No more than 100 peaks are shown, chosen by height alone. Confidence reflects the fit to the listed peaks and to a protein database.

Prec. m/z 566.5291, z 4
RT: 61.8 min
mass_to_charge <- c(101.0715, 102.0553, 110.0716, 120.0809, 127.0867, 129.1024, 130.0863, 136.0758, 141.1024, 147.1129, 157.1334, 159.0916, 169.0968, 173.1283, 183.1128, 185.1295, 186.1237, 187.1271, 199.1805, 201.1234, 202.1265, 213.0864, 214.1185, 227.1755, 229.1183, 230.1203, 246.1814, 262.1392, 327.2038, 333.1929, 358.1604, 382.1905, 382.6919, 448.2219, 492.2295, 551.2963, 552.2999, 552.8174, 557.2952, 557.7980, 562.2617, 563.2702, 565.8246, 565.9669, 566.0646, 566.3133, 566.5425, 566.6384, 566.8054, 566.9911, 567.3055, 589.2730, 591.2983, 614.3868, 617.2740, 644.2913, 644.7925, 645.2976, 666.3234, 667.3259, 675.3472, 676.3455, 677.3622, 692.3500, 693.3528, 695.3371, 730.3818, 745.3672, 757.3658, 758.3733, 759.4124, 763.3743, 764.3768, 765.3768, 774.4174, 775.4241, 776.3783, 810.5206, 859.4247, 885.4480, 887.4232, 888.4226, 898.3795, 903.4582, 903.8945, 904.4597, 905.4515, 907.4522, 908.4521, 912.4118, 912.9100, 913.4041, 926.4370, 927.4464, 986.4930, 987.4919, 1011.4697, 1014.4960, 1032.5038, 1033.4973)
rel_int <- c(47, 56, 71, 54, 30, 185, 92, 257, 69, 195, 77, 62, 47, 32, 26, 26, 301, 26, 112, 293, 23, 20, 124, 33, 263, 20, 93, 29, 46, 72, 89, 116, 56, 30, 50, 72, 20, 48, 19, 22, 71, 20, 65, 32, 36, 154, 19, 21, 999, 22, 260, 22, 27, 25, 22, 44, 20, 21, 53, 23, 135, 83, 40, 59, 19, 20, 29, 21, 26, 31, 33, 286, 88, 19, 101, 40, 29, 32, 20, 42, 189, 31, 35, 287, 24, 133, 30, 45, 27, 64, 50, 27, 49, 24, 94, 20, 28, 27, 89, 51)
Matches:
#1 NVIIWGNHSSTQYPDVN(-nh3)HAK (50%)
Measured neutral mass: 2262.087 Da
Fragment annotation: y1 +K 147.1129 | y5 551.2963 | y6 +D 666.3234 | y7 +P 763.3743 | y7²⁺ 382.1905 | y8 +Y 926.4370 | y16²⁺ 912.4118 | b2 +NV 214.1185 | b3 +I 327.2038 | y1-H2O 129.1024 | y1-NH3 130.0863 | y2-NH3 201.1234 | y7-H2O 745.3672 | y16-NH3²⁺ 903.8945 | a2 186.1237 | internal PDVN(-nh3)HA 617.2740 | imm(Q) 101.0715 | imm(H) 110.0716 | imm(Y) 136.0758 | imm(W) 159.0916 | a2 13C 187.1271 | y2-NH3 13C 202.1265 | y7²⁺ 13C 382.6919 | y5 13C 552.2999 | y6 13C 667.3259 | y7 13C 764.3768 | y7 13C2 765.3768 | y16²⁺ 13C 912.9100 | y16²⁺ 13C2 913.4041 | y8 13C 927.4464

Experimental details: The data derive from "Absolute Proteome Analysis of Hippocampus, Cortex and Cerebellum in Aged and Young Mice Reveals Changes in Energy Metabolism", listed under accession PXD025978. Biological source: Mus musculus. Sample conditions: strain: C57BL/10J; extract: SDS lysate, MED FASP LysC and trypsin digest. The digesting enzyme was trypsin. Fragmentation by HCD; spectra measured on Q Exactive HF.